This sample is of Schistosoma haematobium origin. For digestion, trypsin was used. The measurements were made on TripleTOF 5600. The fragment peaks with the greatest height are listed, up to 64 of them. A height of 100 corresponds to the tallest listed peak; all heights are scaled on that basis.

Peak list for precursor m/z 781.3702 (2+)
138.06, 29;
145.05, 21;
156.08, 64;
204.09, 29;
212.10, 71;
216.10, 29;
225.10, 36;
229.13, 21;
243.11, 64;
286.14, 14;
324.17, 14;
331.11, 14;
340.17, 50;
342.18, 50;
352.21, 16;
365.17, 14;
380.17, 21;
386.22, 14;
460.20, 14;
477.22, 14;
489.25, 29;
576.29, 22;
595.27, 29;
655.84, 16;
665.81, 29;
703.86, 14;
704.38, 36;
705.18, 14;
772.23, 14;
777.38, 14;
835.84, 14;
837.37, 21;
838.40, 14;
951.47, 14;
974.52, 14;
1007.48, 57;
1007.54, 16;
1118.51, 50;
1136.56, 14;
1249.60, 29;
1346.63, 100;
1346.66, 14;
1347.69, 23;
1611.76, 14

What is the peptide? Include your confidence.
TNPNQGLC(cam)TSFVSH [99%]

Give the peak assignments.
  156.08 y1
  212.10 int. NP
  216.10 b2
  225.10 y2-18
  243.11 y2
  324.17 y3-18
  340.17 int. PNQ
  342.18 y3
  489.25 y4
  576.29 y5
  595.27 b6-17
  837.37 y7
  1007.48 y9
  1118.51 y10-17
  1249.60 y11
  1346.63 y12

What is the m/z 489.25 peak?
What appears at m/z 489.25 is y4, namely the last 4 residues (FVSH), charge 1+.

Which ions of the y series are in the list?
y1, y2, y3, y4, y5, y7, y9, y11 and y12.

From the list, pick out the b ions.
b2.